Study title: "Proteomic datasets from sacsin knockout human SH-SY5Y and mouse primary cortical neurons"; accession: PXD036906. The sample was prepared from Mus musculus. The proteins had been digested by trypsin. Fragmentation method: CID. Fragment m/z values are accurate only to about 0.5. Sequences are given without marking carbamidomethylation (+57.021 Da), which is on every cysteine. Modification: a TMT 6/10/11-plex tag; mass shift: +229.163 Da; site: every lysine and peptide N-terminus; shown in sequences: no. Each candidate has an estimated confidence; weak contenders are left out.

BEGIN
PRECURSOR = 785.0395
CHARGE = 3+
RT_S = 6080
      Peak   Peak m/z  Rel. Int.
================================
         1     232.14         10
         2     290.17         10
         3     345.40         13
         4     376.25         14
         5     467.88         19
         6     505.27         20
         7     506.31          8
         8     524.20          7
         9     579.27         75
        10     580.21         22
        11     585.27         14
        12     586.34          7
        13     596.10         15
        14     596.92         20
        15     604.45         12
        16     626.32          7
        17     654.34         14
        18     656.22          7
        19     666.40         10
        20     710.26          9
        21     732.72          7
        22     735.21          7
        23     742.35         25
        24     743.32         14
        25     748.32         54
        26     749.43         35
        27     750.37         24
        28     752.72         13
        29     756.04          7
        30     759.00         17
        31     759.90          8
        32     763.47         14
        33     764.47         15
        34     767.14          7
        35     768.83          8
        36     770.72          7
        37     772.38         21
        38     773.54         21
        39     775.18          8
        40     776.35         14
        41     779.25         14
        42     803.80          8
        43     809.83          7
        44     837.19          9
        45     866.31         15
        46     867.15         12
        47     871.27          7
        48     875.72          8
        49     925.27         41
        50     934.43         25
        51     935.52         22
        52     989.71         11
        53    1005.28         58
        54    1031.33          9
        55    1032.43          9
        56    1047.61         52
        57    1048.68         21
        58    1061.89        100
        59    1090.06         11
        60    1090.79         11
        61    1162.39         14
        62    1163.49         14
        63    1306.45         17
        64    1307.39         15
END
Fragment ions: y2+ +GR at 232.14, y5+ +PHI at 579.27, y5++ at 290.17, y6+ +Y at 742.35, y7+ +E at 871.27, y8+ +C at 1031.33, y9++ +C at 596.10, y10+ +D at 1306.45, y11++ +I at 710.26, y12++ +W at 803.80, b4+ at 585.27, b5+ +Y at 748.32, b6+ +W at 934.43, b7+ +I at 1047.61, b7++ at 524.20, b14++ at 1005.28, b15++ +I at 1061.89, b16++ +G at 1090.06, b10-H2O++ at 732.72, precursor-H2O+++ at 779.25, y5+ M+1 at 580.21, b4+ M+1 at 586.34, y6+ M+1 at 743.32, b7+ M+1 at 1048.68, y10+ M+1 at 1307.39
Best match: AGNLYWIDCCEYPHIGR, confident, 99%
Modifications: only the fixed ones | Elemental formula: C102[13C]4H154N27[15N]O29S2 | Calculated mass: 2352.0982 Da | Backbone bonds with an ion: 12 of 16 | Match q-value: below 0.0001 | Protein match: Low-density lipoprotein receptor-related protein 1B (Lrp1b, Q9JI18) | Position in protein: 3141-3157 | Organism: Mus musculus